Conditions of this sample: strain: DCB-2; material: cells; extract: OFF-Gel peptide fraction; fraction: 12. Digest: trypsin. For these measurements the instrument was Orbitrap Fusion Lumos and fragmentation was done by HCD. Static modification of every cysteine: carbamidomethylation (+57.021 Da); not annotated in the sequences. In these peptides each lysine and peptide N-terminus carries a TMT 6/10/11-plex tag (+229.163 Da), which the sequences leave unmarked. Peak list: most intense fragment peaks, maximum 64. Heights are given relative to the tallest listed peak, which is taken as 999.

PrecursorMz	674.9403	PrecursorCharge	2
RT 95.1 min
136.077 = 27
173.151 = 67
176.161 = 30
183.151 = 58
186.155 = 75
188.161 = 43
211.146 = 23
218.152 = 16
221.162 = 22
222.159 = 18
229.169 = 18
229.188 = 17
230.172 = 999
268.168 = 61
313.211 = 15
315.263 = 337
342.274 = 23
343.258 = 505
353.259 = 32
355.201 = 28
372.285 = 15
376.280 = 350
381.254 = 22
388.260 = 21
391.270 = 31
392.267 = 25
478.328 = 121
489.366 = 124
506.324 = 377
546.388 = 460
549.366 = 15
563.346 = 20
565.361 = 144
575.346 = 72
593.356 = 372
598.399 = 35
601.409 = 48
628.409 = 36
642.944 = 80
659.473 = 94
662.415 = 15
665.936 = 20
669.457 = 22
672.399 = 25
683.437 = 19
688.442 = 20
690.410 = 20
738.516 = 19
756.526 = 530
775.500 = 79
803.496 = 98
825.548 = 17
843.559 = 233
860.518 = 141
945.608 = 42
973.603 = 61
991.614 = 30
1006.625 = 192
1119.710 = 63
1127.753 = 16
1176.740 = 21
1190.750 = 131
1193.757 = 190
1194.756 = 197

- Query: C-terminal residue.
  Lysine [K].

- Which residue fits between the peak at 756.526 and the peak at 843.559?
  Gap 87.033: serine (S), residue mass 87.032.

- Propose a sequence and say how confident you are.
  LYSPIGLK
Reliability: 99%
Alternative assignments: n/a

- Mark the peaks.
  136.077 imm. Y | 183.151 int. PI-CO | 211.146 int. PI | 230.172 whole tag | 268.168 int. PIG | 315.263 a1 | 343.258 b1 | 355.201 int. SPIG | 376.280 y1 | 381.254 int. PIGL | 478.328 a2 | 489.366 y2 | 506.324 b2 | 546.388 y3 | 565.361 a3 | 575.346 b3-H2O | 593.356 b3 | 659.473 y4 | 662.415 a4 | 665.936 prec-H2O++ | 672.399 b4-H2O | 690.410 b4 | 756.526 y5 | 775.500 a5 | 803.496 b5 | 825.548 y6-H2O | 843.559 y6 | 860.518 b6 | 945.608 a7 | 973.603 b7 | 1006.625 y7

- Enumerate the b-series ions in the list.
  b1, b2, b3, b4, b5, b6 and b7.

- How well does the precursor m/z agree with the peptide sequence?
  Expected m/z 674.9339; deviation +9.5 ppm.

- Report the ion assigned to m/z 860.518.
  The peak at m/z 860.518 belongs to b6, i.e. the first 6 residues (LYSPIG), charge 1+.